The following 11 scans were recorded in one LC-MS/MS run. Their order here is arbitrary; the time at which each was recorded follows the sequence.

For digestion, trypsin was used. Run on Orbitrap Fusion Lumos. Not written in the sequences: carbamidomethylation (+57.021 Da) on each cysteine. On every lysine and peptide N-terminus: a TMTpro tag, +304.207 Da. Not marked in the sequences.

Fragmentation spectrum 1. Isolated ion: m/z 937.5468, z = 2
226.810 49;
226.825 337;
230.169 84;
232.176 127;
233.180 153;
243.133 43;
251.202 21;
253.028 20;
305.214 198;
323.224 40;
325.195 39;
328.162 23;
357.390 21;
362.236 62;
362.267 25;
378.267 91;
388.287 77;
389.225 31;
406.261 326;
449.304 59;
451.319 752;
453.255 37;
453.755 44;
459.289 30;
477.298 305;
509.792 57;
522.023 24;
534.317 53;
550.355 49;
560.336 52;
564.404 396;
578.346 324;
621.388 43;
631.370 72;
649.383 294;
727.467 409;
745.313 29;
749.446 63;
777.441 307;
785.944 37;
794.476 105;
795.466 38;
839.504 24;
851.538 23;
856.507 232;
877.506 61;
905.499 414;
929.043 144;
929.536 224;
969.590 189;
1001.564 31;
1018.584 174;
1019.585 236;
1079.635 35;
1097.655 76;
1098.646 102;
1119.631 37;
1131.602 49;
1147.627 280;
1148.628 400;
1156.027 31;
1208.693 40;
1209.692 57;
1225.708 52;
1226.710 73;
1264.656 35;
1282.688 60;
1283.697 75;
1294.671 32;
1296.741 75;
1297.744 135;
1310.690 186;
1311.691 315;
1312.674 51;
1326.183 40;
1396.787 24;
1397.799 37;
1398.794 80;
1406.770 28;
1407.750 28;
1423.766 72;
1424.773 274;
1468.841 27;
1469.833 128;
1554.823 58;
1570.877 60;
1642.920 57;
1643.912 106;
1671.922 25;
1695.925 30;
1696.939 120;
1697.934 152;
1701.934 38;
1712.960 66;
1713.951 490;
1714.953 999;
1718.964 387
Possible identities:
#1 TATAQQLEYLK, probability 99%
Peak assignments: 243.133 [internal LE] | 305.214 [intact tag] | 328.162 [internal AQQ] | 378.267 [a1] | 406.261 [b1] | 449.304 [a2] | 451.319 [y1] | 459.289 [b2-H2O] | 477.298 [b2] | 550.355 [a3] | 560.336 [b3-H2O] | 564.404 [y2] | 578.346 [b3] | 621.388 [a4] | 631.370 [b4-H2O] | 649.383 [b4] | 727.467 [y3] | 749.446 [a5] | 777.441 [b5] | 856.507 [y4] | 877.506 [a6] | 905.499 [b6] | 969.590 [y5] | 1001.564 [b7-NH3] | 1018.584 [b7] | 1079.635 [y6-H2O] | 1097.655 [y6] | 1119.631 [a8] | 1147.627 [b8] | 1208.693 [y7-NH3] | 1209.692 [y7-NH3 isotope] | 1225.708 [y7] | 1226.710 [y7 isotope] | 1282.688 [a9] | 1283.697 [a9 isotope] | 1296.741 [y8] | 1310.690 [b9] | 1397.799 [y9] | 1423.766 [b10] | 1468.841 [y10]
Retention time: 66.1 min

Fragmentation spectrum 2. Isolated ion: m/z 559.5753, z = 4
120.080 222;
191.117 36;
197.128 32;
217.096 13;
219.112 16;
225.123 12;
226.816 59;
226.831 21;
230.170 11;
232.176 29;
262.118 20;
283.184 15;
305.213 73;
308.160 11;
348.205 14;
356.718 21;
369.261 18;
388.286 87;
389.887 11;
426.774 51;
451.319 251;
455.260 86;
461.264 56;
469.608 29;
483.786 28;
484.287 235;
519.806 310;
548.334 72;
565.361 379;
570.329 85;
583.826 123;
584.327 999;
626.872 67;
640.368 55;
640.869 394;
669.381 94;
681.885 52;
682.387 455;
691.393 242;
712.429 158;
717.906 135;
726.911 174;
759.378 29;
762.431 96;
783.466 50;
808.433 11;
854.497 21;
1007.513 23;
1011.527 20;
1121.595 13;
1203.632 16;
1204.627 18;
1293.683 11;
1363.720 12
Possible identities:
#1 KDDAELTAAFNK, probability 99%
Peak assignments: 120.080 [F immonium] | 191.117 [internal AF-CO] | 219.112 [internal AF] | 262.118 [internal FN] | 283.184 [y2++] | 305.213 [intact tag] | 348.205 [y3-NH3++] | 356.718 [y3++] | 369.261 [b1++] | 426.774 [b2++] | 451.319 [y1] | 484.287 [b3++] | 519.806 [b4++] | 548.334 [y2-NH3] | 565.361 [y2] | 584.327 [b5++] | 640.869 [b6++] | 682.387 [b7-H2O++] | 691.393 [b7++] | 712.429 [y3] | 717.906 [b8-H2O++] | 726.911 [b8++] | 762.431 [b9++] | 783.466 [y4] | 854.497 [y5]
Retention time: 64.5 min

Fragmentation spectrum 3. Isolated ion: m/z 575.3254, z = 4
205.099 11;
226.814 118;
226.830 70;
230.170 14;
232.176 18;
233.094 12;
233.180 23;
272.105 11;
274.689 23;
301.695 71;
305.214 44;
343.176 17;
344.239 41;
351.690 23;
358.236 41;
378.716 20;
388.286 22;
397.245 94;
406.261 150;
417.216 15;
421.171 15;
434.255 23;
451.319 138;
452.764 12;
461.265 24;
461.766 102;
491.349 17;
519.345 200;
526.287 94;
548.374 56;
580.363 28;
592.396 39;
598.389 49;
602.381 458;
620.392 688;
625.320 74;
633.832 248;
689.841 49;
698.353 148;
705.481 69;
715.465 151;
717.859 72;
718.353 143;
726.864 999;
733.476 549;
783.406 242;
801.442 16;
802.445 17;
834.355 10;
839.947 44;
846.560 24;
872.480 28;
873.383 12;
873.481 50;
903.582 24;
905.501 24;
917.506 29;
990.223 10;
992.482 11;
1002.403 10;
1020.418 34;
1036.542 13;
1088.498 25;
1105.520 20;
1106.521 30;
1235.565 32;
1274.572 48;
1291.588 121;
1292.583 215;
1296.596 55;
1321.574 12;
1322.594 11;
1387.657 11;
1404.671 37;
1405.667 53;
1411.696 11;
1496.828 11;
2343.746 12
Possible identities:
#1 TLTLLGENTEEGREK, probability 99%
Peak assignments: 305.214 [intact tag] | 397.245 [y4++] | 406.261 [b1] | 451.319 [y1] | 452.764 [y5-H2O++] | 461.766 [y5++] | 491.349 [a2] | 519.345 [b2] | 526.287 [y6++] | 580.363 [y2] | 592.396 [a3] | 602.381 [b3-H2O] | 620.392 [b3] | 625.320 [y8-NH3++] | 633.832 [y8++] | 689.841 [y9-NH3++] | 698.353 [y9++] | 705.481 [a4] | 715.465 [b4-H2O] | 717.859 [y10-H2O++] | 718.353 [y10-NH3++] | 726.864 [y10++] | 733.476 [b4] | 783.406 [y11++] | 839.947 [y12++] | 846.560 [b5] | 903.582 [b6] | 905.501 [y5-NH3]
Retention time: 64.7 min

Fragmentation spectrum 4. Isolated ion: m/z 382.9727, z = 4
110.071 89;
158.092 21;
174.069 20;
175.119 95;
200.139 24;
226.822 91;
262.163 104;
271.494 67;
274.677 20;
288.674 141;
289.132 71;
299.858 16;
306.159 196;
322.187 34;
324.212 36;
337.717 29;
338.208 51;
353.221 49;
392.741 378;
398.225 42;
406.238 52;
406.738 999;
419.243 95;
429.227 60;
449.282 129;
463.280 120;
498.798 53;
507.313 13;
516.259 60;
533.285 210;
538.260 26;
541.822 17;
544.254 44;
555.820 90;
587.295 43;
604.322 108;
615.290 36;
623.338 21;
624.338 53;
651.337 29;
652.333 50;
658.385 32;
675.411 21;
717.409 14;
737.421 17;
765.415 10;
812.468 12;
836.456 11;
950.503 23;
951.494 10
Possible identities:
#1 DRVHLANIMR, probability 99%
Peak assignments: 110.071 [H immonium] | 158.092 [y1-NH3] | 175.119 [y1] | 271.494 [b4+++] | 288.674 [b2++] | 289.132 [y2-NH3] | 306.159 [y2] | 322.187 [internal HLA] | 338.208 [b3++] | 398.225 [b4-NH3++] | 406.738 [b4++] | 419.243 [y3] | 463.280 [b5++] | 498.798 [b6++] | 516.259 [y4-NH3] | 533.285 [y4] | 555.820 [b7++] | 587.295 [y5-NH3] | 604.322 [y5] | 658.385 [b3-NH3] | 675.411 [b3] | 717.409 [y6] | 812.468 [b4]
Retention time: 48.4 min

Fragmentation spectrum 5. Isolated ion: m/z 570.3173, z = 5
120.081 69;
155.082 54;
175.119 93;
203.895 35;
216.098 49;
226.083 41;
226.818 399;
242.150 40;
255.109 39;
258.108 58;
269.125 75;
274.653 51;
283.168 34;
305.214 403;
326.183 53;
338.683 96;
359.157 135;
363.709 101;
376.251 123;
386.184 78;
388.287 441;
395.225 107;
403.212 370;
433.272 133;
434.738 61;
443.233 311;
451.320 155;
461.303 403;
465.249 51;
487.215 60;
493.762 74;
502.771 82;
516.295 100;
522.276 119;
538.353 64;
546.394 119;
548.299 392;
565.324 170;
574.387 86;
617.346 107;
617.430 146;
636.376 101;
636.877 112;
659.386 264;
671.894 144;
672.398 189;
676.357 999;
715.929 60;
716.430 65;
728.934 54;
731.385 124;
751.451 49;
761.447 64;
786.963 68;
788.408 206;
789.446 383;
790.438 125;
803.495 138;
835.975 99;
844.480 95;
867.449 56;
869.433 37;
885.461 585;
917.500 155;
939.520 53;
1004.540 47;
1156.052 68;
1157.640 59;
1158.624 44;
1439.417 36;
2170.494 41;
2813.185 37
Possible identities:
#1 AGDQIQSGVDAAIKPGNTLPMR, probability 99%
Peak assignments: 155.082 [internal PG] | 175.119 [y1] | 216.098 [internal QS] | 242.150 [internal QI] | 258.108 [internal DAA] | 269.125 [internal PGN] | 305.214 [intact tag] | 359.157 [internal SGVD] | 376.251 [b1] | 386.184 [y3-NH3] | 403.212 [y3] | 433.272 [b2] | 443.233 [y8++] | 516.295 [y4] | 546.394 [internal IK] | 548.299 [b3] | 617.346 [y5] | 617.430 [internal AIK] | 659.386 [y9++] | 676.357 [b4] | 715.929 [y10++] | 716.430 [y10++ isotope] | 731.385 [y6] | 751.451 [y11++] | 761.447 [a5] | 786.963 [y12++] | 788.408 [y7] | 789.446 [b5] | 844.480 [y13++] | 867.449 [y8-H2O] | 885.461 [y8] | 917.500 [b6] | 1004.540 [b7] | 1157.640 [b18-H2O++]
Retention time: 67.6 min

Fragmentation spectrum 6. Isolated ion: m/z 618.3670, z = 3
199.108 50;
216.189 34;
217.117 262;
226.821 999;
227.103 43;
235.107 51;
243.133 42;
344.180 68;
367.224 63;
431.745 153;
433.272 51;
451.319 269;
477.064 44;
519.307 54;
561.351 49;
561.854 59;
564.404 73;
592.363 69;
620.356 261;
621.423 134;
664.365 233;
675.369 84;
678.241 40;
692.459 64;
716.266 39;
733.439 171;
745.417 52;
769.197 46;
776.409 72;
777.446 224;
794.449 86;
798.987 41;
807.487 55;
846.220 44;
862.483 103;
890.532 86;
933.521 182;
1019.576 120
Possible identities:
#1 DSILEAIDAGIK, probability 99%
Peak assignments: 451.319 [y1] | 564.404 [y2] | 592.363 [a3] | 620.356 [b3] | 621.423 [y3] | 692.459 [y4] | 733.439 [b4] | 807.487 [y5] | 862.483 [b5] | 933.521 [b6]
Retention time: 87.9 min

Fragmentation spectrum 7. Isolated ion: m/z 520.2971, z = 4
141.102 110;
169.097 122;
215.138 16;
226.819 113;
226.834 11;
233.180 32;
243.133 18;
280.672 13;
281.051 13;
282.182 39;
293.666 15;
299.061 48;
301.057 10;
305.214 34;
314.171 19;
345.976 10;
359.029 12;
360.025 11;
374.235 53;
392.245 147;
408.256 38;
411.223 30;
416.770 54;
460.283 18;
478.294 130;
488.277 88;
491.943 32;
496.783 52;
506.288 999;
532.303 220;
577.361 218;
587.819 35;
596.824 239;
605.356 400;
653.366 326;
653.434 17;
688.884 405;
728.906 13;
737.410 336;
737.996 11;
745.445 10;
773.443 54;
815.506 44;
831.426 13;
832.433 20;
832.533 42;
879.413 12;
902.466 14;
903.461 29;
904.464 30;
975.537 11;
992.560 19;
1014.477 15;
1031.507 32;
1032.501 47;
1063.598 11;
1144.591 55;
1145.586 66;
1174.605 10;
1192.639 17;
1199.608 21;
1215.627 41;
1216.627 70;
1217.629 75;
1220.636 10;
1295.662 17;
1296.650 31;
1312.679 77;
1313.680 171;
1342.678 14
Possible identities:
#1 SNVPALEACPQKR, probability 99%
Peak assignments: 141.102 [internal PA-CO] | 169.097 [internal PA] | 215.138 [internal LE-CO] | 243.133 [internal LE] | 282.182 [internal PAL] | 305.214 [intact tag] | 314.171 [internal ALE] | 392.245 [b1] | 408.256 [y4-NH3++] | 411.223 [internal PALE] | 416.770 [y4++] | 478.294 [a2] | 488.277 [b2-H2O] | 491.943 [y10+++] | 496.783 [y5++] | 506.288 [b2] | 532.303 [y6++] | 577.361 [a3] | 587.819 [y7-H2O++] | 596.824 [y7++] | 605.356 [b3] | 653.366 [y8++] | 688.884 [y9++] | 737.410 [y10++] | 773.443 [b5] | 815.506 [y4-NH3] | 832.533 [y4] | 975.537 [y5-NH3] | 992.560 [y5] | 1063.598 [y6] | 1192.639 [y7]
Retention time: 49.8 min

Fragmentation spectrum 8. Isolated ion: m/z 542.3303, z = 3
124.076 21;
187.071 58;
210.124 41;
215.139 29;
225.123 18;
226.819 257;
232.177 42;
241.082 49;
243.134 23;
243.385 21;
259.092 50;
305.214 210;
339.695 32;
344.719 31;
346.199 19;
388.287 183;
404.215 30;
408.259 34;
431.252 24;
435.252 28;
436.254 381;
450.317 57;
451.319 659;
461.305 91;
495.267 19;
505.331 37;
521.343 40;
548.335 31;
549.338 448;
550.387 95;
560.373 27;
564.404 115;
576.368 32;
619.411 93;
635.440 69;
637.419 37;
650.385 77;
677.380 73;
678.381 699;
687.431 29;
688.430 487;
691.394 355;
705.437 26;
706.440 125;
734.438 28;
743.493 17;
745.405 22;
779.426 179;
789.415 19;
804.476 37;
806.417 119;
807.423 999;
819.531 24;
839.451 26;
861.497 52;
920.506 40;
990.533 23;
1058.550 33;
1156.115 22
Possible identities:
#1 SLADIGEALK, probability 99%
Peak assignments: 305.214 [intact tag] | 451.319 [y1] | 505.331 [b2] | 564.404 [y2] | 576.368 [b3] | 635.440 [y3] | 691.394 [b4] | 804.476 [b5] | 861.497 [b6] | 990.533 [b7]
Retention time: 77.0 min

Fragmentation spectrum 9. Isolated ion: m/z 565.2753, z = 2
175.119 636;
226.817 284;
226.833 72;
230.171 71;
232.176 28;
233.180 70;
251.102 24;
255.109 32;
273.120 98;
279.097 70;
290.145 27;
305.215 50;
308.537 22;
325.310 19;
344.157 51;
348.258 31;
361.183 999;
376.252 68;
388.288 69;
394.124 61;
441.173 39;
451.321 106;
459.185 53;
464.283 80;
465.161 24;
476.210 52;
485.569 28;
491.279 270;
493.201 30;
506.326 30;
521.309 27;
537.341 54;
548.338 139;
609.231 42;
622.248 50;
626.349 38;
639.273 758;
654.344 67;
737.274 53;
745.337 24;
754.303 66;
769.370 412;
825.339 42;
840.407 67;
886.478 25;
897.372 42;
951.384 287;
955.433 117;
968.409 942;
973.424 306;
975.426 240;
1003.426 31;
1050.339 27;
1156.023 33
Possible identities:
#1 ADYDADR, probability 99%
Peak assignments: 175.119 [y1] | 251.102 [internal DY-CO] | 273.120 [y2-NH3] | 279.097 [internal DY] | 290.145 [y2] | 305.215 [intact tag] | 344.157 [y3-NH3] | 348.258 [a1] | 361.183 [y3] | 376.252 [b1] | 394.124 [internal DYD] | 459.185 [y4-NH3] | 465.161 [internal DYDA] | 476.210 [y4] | 491.279 [b2] | 622.248 [y5-NH3] | 626.349 [a3] | 639.273 [y5] | 654.344 [b3] | 737.274 [y6-NH3] | 754.303 [y6] | 769.370 [b4] | 840.407 [b5] | 955.433 [b6]
Retention time: 29.6 min

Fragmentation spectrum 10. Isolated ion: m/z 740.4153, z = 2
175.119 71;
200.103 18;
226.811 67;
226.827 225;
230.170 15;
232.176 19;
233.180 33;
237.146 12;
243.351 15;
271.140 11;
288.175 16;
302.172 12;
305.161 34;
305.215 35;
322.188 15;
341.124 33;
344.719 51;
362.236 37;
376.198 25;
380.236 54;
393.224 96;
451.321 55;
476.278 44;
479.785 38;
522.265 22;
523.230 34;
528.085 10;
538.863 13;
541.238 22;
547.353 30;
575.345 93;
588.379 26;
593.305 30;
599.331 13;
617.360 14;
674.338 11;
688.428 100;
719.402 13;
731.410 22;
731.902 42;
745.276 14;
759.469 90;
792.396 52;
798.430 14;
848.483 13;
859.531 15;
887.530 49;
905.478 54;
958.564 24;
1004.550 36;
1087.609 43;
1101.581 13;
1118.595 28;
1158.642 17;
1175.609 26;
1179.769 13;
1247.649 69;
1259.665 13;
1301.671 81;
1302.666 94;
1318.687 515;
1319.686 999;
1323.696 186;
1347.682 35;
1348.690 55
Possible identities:
#1 GNVLAQAEAFR, probability 99%
Peak assignments: 175.119 [y1] | 271.140 [internal AQA] | 305.161 [y2-NH3] | 305.215 [intact tag] | 322.188 [y2] | 362.236 [b1] | 376.198 [y3-NH3] | 393.224 [y3] | 476.278 [b2] | 522.265 [y4] | 547.353 [a3] | 575.345 [b3] | 593.305 [y5] | 688.428 [b4] | 731.410 [prec-H2O++] | 731.902 [prec-NH3++] | 759.469 [b5] | 792.396 [y7] | 859.531 [a6] | 887.530 [b6] | 905.478 [y8] | 958.564 [b7] | 1004.550 [y9] | 1087.609 [b8] | 1101.581 [y10-NH3] | 1118.595 [y10] | 1158.642 [b9]
Retention time: 67.6 min

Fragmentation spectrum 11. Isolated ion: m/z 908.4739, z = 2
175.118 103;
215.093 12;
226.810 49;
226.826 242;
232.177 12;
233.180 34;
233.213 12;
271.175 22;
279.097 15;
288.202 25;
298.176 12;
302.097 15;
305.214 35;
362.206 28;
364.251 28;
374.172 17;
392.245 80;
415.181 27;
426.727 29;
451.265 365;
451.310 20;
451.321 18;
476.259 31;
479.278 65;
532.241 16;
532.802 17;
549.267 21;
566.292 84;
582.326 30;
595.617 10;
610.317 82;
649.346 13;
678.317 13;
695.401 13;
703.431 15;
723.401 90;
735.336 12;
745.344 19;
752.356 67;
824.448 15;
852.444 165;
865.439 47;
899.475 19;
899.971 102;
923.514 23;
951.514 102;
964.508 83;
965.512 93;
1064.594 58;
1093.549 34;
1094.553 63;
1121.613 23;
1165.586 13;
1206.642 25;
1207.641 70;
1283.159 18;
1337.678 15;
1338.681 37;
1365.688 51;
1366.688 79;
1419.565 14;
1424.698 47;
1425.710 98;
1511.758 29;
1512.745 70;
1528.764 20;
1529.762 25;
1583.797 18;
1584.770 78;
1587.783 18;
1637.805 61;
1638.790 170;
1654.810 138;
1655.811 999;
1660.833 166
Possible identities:
#1 SSMLEVLGEDYIR, probability 99%
Peak assignments: 175.118 [y1] | 271.175 [y2-NH3] | 288.202 [y2] | 302.097 [internal GED] | 305.214 [intact tag] | 364.251 [a1] | 374.172 [internal MLE] | 392.245 [b1] | 415.181 [internal LGED] | 451.265 [y3] | 479.278 [b2] | 549.267 [y4-NH3] | 566.292 [y4] | 582.326 [a3] | 610.317 [b3] | 695.401 [a4] | 723.401 [b4] | 735.336 [y6-NH3] | 752.356 [y6] | 824.448 [a5] | 852.444 [b5] | 865.439 [y7] | 899.475 [prec-H2O++] | 923.514 [a6] | 951.514 [b6] | 964.508 [y8] | 965.512 [y8 isotope] | 1064.594 [b7] | 1093.549 [y9] | 1121.613 [b8] | 1206.642 [y10] | 1337.678 [y11] | 1365.688 [b10] | 1366.688 [b10 isotope] | 1424.698 [y12]
Retention time: 85.6 min